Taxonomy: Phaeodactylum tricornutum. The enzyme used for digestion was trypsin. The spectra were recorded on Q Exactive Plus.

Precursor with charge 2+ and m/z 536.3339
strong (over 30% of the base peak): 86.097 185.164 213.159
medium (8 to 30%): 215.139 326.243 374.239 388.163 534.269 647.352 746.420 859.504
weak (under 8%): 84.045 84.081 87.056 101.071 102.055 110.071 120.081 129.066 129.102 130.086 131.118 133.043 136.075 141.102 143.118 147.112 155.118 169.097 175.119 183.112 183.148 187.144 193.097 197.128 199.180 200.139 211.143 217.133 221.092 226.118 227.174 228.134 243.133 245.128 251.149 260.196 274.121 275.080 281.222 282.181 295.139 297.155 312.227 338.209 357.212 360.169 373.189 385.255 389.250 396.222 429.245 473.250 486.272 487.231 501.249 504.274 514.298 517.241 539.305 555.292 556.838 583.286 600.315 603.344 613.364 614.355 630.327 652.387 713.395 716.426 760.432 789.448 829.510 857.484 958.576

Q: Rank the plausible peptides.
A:
1) LVLVLC[Carbamidomethyl]NLK, 0.99

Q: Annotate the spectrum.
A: 147.11 y1+; 260.20 y2+; 374.24 y3+; 534.27 y4+; 647.35 y5+; 746.42 y6+; 859.50 y7+; 958.58 y8+; 213.16 b2+; 326.24 b3+; 129.10 y1-H2O+; 130.09 y1-NH3+; 357.21 y3-NH3+; 517.24 y4-NH3+; 630.33 y5-NH3+; 185.16 a2+; 274.12 internal LC[Carbamidomethyl]; 275.08 internal C[Carbamidomethyl]N; 312.23 internal VLV; 373.19 internal VLC[Carbamidomethyl]; 388.16 internal LC[Carbamidomethyl]N; 486.27 internal LVLC[Carbamidomethyl]; 487.23 internal VLC[Carbamidomethyl]N; 501.25 internal LC[Carbamidomethyl]NL; 84.08 immonium K-NH3; 86.10 immonium L/I; 87.06 immonium N; 133.04 immonium C(cam)
Likely co-fragmented peptide: NLPAGSVVGYAPLIHIGLHGR/4 at m/z 536.06, with 175.12 y1+; 228.13 b2+; 396.22 b4+; 539.31 y5+; 652.39 y6+; 789.45 y7+